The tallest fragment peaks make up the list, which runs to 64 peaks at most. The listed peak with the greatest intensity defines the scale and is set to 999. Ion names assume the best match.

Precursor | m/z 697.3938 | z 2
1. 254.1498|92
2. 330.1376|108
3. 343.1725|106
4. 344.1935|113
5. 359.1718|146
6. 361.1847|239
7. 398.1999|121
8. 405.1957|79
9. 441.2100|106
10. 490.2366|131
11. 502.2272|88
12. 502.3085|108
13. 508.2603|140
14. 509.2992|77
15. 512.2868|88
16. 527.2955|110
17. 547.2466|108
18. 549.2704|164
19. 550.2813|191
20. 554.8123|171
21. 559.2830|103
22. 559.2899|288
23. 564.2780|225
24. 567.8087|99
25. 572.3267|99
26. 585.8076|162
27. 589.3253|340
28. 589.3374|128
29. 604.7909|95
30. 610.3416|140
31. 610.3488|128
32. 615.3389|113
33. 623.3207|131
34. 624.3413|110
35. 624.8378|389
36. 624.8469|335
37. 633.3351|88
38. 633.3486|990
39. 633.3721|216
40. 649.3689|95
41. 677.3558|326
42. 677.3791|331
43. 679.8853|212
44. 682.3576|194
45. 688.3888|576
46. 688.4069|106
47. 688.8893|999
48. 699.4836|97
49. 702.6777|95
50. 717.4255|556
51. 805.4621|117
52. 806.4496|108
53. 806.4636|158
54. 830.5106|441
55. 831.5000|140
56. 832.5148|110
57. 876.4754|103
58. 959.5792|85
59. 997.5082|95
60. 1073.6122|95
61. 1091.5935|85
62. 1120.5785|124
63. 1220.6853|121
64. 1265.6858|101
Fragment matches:
361.1847 b3-H2O
547.2466 b5-NH3
559.2830 b11-NH3++
564.2780 b5
589.3253 y6
615.3389 b12-H2O++
624.3413 b12++
624.8378 y12-NH3++
633.3486 y12++
649.3689 a6
677.3558 b6
688.3888 prec-H2O++
688.8893 prec-NH3++
717.4255 y7
805.4621 b7
830.5106 y8
1265.6858 y12
Assignment: KSYGQLKSGGQLK - 99%
Mods: none
Formula: C61H104N18O19
Precursor mass error: +0.4 ppm
Share of listed intensity explained: 48%
Cleavages seen: 5 of 12
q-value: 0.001
Measured neutral mass: 1392.773 Da
Order not fixed by the main ion series: S2-Q5, S8-L12

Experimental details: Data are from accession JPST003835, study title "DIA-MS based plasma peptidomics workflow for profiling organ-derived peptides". The sample was taken from Mus musculus. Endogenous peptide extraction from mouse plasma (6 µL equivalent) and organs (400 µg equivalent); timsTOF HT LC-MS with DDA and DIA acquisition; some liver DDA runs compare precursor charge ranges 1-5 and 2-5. Conditions of this sample: material: muscle; extract: endogenous peptide extract. Was there a digestion step? No, the peptides were measured without protease treatment. Spectra were acquired on timsTOF HT.